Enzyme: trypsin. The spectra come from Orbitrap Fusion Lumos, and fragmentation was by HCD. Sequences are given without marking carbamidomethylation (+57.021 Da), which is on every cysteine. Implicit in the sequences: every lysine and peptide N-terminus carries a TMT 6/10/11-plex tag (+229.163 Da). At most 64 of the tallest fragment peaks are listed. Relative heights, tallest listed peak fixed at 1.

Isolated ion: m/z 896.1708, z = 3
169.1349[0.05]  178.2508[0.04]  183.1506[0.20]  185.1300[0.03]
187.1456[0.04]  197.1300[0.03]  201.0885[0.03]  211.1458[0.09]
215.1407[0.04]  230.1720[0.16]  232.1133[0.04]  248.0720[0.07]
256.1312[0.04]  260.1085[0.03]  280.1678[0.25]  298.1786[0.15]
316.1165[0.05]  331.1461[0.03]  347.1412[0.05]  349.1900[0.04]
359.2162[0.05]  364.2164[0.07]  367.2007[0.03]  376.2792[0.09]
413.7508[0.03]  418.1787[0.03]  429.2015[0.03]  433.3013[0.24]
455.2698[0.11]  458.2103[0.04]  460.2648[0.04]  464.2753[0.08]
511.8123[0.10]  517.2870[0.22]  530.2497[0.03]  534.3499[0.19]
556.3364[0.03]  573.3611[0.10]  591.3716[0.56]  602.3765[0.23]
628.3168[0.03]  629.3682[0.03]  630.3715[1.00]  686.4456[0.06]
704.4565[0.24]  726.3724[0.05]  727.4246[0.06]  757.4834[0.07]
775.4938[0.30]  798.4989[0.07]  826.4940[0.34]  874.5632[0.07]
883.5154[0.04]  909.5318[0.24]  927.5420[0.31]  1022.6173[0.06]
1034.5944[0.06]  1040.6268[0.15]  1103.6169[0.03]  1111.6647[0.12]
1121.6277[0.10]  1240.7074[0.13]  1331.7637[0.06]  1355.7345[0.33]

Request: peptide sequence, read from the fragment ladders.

Precursor: m/z 896.1708; charge: 3+; neutral mass: 2685.491 Da.

y series, reading in from the C-terminus, initial value water plus a proton (19.018):
y1 376.2792: +357.2614 = K(+229.16)
y2 433.3013: +57.0221 = G
y3 534.3499: +101.0486 = T
y4 591.3716: +57.0217 = G
y5 704.4565: +113.0849 = L/I
y6 775.4938: +71.0373 = A
y7 874.5632: +99.0694 = V
y8 1034.5944: +160.0312 = C(+57.02)
y9 1121.6277: +87.0333 = S
y11 1331.7637: +210.1360 = a gap consistent with L/I + P
The gap from the last y ion to the whole peptide (MH+) is 1354.73, which corresponds to unidentified residues

b series, read from the N-terminus, starting from a proton (1.007):
b1 359.2162: +358.2089 = E with the terminal +229.16
b2 460.2648: +101.0486 = T
b3 517.2870: +57.0222 = G
b4 630.3715: +113.0845 = L/I
b5 727.4246: +97.0531 = P
b6 826.4940: +99.0694 = V
b7 927.5420: +101.0480 = T
b8 1040.6268: +113.0848 = L/I
b9 1111.6647: +71.0379 = A
b10 1240.7074: +129.0427 = E
b11 1355.7345: +115.0271 = D

From these steps alone: ETGLPVTLAED<210.1360>SCVALGTGK. Any L could be I.

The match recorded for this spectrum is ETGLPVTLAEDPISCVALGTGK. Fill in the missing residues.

210.1360: PI, 210.137 by calculation
Whole peptide: calculated 2685.466 Da, measured 2685.491.

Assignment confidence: secure
Fragment matches: {"630.37": "b4", "591.37": "y4", "826.49": "b6", "1355.73": "b11", "927.54": "b7", "775.49": "y6", "280.17": "internal PVT-H2O", "433.30": "y2", "704.46": "y5", "909.53": "b7-H2O", "602.38": "a4", "517.29": "b3", "183.15": "internal LP-CO", "534.35": "y3", "230.17": "whole tag", "298.18": "internal PVT", "1040.63": "b8", "1240.71": "b10", "1111.66": "b9", "1121.63": "y9", "573.36": "y4-H2O", "376.28": "y1", "211.15": "internal LP", "874.56": "y7", "757.48": "y6-H2O", "798.50": "a6", "248.07": "internal SC", "727.42": "b5", "1034.59": "y8", "1022.62": "b8-H2O", "686.45": "y5-H2O", "1331.76": "y11", "359.22": "b1", "347.14": "internal SCV", "169.13": "internal PV-CO", "316.12": "internal AED", "460.26": "b2", "187.15": "internal TL-CO", "215.14": "internal TL", "232.11": "internal CV-CO", "458.21": "internal PISC", "331.15": "internal CVA", "1103.62": "y9-H2O", "418.18": "internal SCVA", "185.13": "internal LA", "260.11": "internal CV", "628.32": "internal PISCVA", "197.13": "internal PV", "201.09": "internal AE", "429.20": "internal LAED"}